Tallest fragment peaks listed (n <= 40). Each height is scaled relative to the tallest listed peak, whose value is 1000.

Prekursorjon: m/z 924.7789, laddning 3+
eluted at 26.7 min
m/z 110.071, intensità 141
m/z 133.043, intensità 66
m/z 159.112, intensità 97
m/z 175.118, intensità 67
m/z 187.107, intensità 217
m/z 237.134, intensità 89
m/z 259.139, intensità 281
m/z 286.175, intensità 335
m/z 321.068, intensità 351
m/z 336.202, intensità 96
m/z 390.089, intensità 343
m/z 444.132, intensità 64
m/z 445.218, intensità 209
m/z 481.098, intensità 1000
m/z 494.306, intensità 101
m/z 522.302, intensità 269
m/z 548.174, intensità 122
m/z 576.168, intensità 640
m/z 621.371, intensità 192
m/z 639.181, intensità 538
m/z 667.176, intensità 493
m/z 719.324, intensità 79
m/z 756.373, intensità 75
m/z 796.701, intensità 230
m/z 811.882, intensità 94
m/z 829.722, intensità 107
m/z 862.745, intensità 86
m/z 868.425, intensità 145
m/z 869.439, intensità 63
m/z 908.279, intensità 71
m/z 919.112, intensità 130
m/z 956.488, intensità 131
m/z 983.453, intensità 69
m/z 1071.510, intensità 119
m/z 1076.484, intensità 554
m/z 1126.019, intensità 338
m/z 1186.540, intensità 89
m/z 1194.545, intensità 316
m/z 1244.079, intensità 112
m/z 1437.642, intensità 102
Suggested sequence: SVVVHVGEDDLGKGGHDDSLTTGHAGGR
Assignment confidence: almost certain, 99%
Lower-ranked matches: nothing close
Formula: C114H182N38O43
Calculated mass: 2771.3223 Da
Mass error: -2.7 ppm
Cleavages seen: 14 of 27
Protein: Superoxide dismutase [Cu-Zn] (LOC116305326, A0A6P8IYQ1)
Location: 115-142
Precursor neutral mass: 2771.315 Da
Fragment annotation:
1076.484 → y22(2+)
1126.019 → y23(2+)
286.175 → b3
1194.545 → y24(2+)
522.302 → b5
187.107 → b2
621.371 → b6
868.425 → y18(2+)
110.071 → immonium H
956.488 → y10
919.112 → prec-NH3(3+)
1071.510 → y11
1244.079 → y25(2+)
829.722 → y25(3+)
1437.642 → y15
494.306 → a5
159.112 → a2
336.202 → int. VVH
811.882 → y17(2+)
237.134 → int. VH
1186.540 → y12
862.745 → y26(3+)
719.324 → y15(2+)
756.373 → y8
983.453 → y20(2+)
175.118 → y1

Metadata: The biological material was derived from Actinia fragacea. Recorded for this sample: extract: SDT buffer protein extract, trypsin digest. Protease for the digest: trypsin. The instrument was Q Exactive HF.